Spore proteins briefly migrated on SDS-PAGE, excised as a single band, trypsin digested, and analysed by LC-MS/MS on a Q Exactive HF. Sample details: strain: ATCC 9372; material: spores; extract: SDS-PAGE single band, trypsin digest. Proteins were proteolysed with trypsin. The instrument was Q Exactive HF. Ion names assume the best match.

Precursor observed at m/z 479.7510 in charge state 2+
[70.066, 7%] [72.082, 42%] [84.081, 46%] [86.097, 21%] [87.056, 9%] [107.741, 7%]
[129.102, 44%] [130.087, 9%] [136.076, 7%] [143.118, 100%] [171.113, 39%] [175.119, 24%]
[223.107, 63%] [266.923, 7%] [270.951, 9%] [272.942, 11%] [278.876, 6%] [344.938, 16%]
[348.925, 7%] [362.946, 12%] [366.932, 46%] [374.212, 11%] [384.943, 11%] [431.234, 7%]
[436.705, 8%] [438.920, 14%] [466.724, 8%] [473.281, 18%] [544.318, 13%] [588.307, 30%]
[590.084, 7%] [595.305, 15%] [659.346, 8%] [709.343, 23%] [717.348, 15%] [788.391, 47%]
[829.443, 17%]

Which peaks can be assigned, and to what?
{"y1 +R": 175.12, "y3 +AQ": 374.21, "y4 +V": 473.28, "y5 +D": 588.31, "y6 +E": 717.35, "y7 +A": 788.39, "b2 +AV": 171.11, "a2": 143.12, "V immonium": 72.08}

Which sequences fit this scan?
AVAEDVAQR, 0.99

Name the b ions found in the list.
b2.

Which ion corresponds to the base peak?
m/z 143.118, ion a2, the first 2 residues (AV), charge 1+, minus CO.

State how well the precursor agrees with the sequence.
m/z calculated: 479.7513. Resulting error: -0.5 ppm.

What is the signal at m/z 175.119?
The peak at m/z 175.119 is y1: the last residue (R), charge 1+.